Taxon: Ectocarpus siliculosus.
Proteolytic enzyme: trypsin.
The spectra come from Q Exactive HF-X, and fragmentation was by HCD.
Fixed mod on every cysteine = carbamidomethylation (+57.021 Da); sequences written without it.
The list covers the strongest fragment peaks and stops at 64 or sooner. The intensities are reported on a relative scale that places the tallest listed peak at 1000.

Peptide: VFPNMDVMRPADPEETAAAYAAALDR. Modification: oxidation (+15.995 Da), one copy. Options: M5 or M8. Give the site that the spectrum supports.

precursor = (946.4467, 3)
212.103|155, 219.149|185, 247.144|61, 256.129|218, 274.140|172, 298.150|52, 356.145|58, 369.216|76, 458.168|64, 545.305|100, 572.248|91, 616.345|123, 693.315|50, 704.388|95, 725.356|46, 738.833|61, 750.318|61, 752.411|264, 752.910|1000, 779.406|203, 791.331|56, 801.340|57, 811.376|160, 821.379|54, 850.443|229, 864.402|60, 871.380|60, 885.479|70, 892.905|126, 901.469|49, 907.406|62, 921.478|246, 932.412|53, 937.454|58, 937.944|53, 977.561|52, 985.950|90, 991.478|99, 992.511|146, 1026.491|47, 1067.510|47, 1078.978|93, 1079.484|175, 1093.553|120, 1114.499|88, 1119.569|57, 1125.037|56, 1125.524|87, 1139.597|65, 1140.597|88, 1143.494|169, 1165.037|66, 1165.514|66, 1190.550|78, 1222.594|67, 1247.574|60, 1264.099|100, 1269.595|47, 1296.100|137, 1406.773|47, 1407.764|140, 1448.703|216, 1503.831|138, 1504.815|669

M8, not M5, is consistent with y20²⁺ at 1067.510 and y21²⁺ at 1125.037. It sits on M8: VFPNMDVM[+15.9949]RPADPEETAAAYAAALDR.

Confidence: 98%
Explained peaks: 219.149 is a2 | 247.144 is b2 | 356.145 is int(PEE) | 458.168 is int(PNMD) | 545.305 is y5 | 572.248 is b5-NH3 | 616.345 is y6 | 779.406 is y7 | 850.443 is y8 | 864.402 is y24³⁺ | 921.478 is y9 | 932.412 is b8-H2O | 992.511 is y10 | 1067.510 is y20²⁺ | 1093.553 is y11 | 1125.037 is y21²⁺ | 1190.550 is y22²⁺ | 1222.594 is y12 | 1247.574 is y23²⁺ | 1264.099 is y24-CH4SO²⁺ | 1296.100 is y24²⁺ | 1448.703 is y14